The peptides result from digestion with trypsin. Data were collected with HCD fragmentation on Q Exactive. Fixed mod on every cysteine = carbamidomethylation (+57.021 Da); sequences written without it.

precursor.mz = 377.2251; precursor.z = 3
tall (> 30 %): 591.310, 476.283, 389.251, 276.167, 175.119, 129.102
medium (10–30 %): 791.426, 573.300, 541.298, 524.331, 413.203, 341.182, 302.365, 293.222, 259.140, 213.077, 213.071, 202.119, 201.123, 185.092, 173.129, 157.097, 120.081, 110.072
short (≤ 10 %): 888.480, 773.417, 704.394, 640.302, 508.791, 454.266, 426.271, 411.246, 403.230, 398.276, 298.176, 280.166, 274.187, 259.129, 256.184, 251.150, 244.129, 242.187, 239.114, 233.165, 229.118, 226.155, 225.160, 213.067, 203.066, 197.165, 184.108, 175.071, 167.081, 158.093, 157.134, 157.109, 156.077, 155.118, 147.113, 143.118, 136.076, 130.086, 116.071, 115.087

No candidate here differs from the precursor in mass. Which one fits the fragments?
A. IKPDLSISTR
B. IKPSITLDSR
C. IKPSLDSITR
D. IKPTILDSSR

The answer is IKPSLDSITR, option C. b and y ions matched in the spectrum: 8 for A, 8 for B, 11 for C and 5 for D.

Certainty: 0.99
Annotation: y2 at 276.17, y4 at 476.28, y5 at 591.31, y1 at 175.12, y3 at 389.25, int PSLD at 413.20, y7 at 791.43, y2-NH3 at 259.14, y5-H2O at 573.30, y8 at 888.48, y6 at 704.39, int PSL at 298.18, int PSL-H2O at 280.17, y1-NH3 at 158.09, b4 at 426.27, a4 at 398.28, y7-H2O at 773.42, b2-NH3 at 225.16, b2 at 242.19, y9²⁺ at 508.79, y1-H2O at 157.11